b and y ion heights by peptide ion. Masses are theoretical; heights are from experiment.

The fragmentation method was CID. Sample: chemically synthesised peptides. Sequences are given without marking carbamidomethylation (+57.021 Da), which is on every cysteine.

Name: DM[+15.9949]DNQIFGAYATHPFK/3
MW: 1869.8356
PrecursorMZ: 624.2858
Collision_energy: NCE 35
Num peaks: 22
263.070 5 b2
378.097 2 b3
391.234 9 y3
432.224 3 y7^2+
467.743 2 y8^2+
492.139 2 b4
496.253 6 y9^2+
528.293 3 y4
569.788 19 y10^2+
629.341 2 y5
690.359 6 y12^2+
700.378 10 y6
733.282 6 b6
747.380 22 y13^2+
804.894 100 y14^2+
863.441 9 y7
880.351 1 b7
934.478 1 y8
937.372 2 b8
991.500 8 y9
1008.409 4 b9
1138.568 4 y10

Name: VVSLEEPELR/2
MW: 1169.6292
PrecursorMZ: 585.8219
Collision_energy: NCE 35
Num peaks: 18
175.119 1 y1
199.144 15 b2
286.176 7 b3
288.203 5 y2
386.695 1 y6^2+
399.260 4 b4
486.753 27 y8^2+
514.298 39 y4
528.303 16 b5
536.288 6 y9^2+
643.341 38 y5
657.345 18 b6
754.398 1 b7
772.384 49 y6
883.441 3 b8
885.468 15 y7
972.500 100 y8
996.525 3 b9

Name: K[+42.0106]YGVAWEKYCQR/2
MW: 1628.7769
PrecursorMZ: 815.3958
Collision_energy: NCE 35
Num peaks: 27
303.178 3 y2
334.176 16 b2
374.195 1 b6^2+
391.198 38 b3
463.208 28 y3
490.266 14 b4
535.248 4 y7^2+
561.303 11 b5
570.766 9 y8^2+
584.295 2 b9^2+
620.301 4 y9^2+
626.271 52 y4
648.811 34 y10^2+
730.343 24 y11^2+
747.382 11 b6
754.366 58 y5
876.425 14 b7
883.409 58 y6
1004.520 6 b8
1069.488 77 y7
1140.526 100 y8
1167.583 11 b9
1239.594 9 y9
1296.615 37 y10
1327.614 4 b10
1455.673 5 b11
1459.679 2 y11